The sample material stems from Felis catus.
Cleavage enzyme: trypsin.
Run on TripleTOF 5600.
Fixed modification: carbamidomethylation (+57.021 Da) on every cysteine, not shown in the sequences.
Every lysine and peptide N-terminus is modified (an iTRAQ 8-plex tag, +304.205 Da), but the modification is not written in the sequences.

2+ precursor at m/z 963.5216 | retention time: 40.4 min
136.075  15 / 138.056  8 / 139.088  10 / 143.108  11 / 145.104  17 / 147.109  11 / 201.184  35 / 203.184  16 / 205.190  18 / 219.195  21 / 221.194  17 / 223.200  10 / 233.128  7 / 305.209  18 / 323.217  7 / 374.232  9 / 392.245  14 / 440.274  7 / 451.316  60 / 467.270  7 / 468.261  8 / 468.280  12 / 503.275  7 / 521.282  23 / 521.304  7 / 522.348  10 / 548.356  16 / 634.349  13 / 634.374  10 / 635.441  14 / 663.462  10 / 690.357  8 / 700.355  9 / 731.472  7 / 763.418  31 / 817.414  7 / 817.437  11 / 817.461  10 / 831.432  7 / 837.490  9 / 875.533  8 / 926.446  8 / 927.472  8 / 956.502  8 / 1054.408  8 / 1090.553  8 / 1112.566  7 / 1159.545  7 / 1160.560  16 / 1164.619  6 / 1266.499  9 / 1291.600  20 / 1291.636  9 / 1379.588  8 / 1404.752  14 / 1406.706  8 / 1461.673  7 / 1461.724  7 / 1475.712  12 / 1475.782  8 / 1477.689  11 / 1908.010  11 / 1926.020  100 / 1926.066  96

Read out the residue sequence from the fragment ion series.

Neutral precursor mass: 1925.029 Da, from m/z 963.5216 at charge 2+.

y ladder from the C-terminus, baseline water + proton = 19.018:
y1 451.316: +432.298 = K(+304.21)
y2 522.348: +71.032 = A
y3 635.441: +113.093 = L/I
MH+ - last y ion: 1290.59 = a stretch that the mass alone does not identify

b series from the N-terminal end, starting value H+ (1.007):
b1 392.245: +391.238 = S with the terminal +304.21
b2 521.282: +129.037 = E
b3 634.374: +113.092 = L/I
b4 763.418: +129.044 = E
b 1291.636: +528.218 = a stretch that the mass alone does not identify
Last b ion to whole peptide (MH+, less water): 616.39 = a stretch that the mass alone does not identify

From these steps alone: SELE{528.218}LAK. Any L could be I.

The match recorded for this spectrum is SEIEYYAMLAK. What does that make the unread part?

Gap 528.218 -> YYAM (528.204)
Its calculated mass is 1925.043 Da, and the precursor gives 1925.029.

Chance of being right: 99%
Marked peaks: y1 451.316, b4 763.418, b2 521.282, b7 1160.560, immonium Y 136.075, y3 635.441, b1 392.245, b10 1475.712, b3 634.374, y2 522.348, b8 1291.636, b2-H2O 503.275